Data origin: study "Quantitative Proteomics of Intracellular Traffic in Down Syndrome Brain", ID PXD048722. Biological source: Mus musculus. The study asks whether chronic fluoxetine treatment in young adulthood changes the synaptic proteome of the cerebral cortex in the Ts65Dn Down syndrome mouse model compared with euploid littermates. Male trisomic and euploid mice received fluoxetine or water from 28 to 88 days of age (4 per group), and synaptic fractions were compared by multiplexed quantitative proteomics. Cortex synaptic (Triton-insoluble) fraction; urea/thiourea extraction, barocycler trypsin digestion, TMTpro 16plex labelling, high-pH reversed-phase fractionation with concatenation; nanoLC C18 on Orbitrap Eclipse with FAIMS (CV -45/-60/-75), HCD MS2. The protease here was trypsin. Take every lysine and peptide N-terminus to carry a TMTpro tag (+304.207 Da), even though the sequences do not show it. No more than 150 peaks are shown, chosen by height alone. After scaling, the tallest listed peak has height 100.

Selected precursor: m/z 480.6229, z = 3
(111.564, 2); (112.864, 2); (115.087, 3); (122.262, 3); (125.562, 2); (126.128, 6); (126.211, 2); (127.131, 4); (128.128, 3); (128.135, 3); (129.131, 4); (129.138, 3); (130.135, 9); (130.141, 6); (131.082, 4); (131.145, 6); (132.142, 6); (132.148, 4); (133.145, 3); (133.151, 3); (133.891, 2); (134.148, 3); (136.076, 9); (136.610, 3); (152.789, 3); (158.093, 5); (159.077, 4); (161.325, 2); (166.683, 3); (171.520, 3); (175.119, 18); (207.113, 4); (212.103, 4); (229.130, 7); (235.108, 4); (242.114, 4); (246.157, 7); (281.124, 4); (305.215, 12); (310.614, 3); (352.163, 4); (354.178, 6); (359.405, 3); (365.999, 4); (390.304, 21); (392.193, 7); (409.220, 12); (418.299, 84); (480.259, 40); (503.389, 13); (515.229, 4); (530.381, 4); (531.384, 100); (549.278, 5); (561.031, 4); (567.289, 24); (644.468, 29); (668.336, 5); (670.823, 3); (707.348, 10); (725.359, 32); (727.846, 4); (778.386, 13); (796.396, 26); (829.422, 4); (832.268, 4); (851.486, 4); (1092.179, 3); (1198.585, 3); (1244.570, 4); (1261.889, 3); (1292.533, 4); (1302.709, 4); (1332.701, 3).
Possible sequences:
- LIIAGTSAYAR	99%
Mods: only the fixed ones
Molecular formula: C59[13C]7H111N15[15N]2O18
Theoretical neutral mass: 1438.8469 Da
Mass error: +0.0 ppm
Cleavages seen: 9 of 10
Source protein: Serine hydroxymethyltransferase, mitochondrial (Shmt2, Q9CZN7)
Location: 220-230
Species: Mus musculus
Residues whose order the peaks leave open: S7-A8
Identified fragments: 126.128 -> reporter ion, 127.131 -> reporter ion, 128.128 -> reporter ion, 128.135 -> reporter ion, 129.131 -> reporter ion, 129.138 -> reporter ion, 130.135 -> reporter ion, 130.141 -> reporter ion, 131.082 -> internal-GT-28, 131.145 -> reporter ion, 132.142 -> reporter ion, 132.148 -> reporter ion, 133.145 -> reporter ion, 133.151 -> reporter ion, 134.148 -> reporter ion, 136.076 -> immonium Y, 158.093 -> y1-17, 159.077 -> internal-GT, 175.119 -> y1, 207.113 -> internal-AY-28, 229.130 -> y2-17, 235.108 -> internal-AY, 246.157 -> y2, 305.215 -> cleaved tag, 354.178 -> y7-18(2+), 390.304 -> a1, 392.193 -> y3-17, 409.220 -> y3, 418.299 -> b1, 503.389 -> a2, 531.384 -> b2, 549.278 -> y5-18, 567.289 -> y5, 644.468 -> b3, 668.336 -> y6, 707.348 -> y7-18, 725.359 -> y7, 778.386 -> y8-18, 796.396 -> y8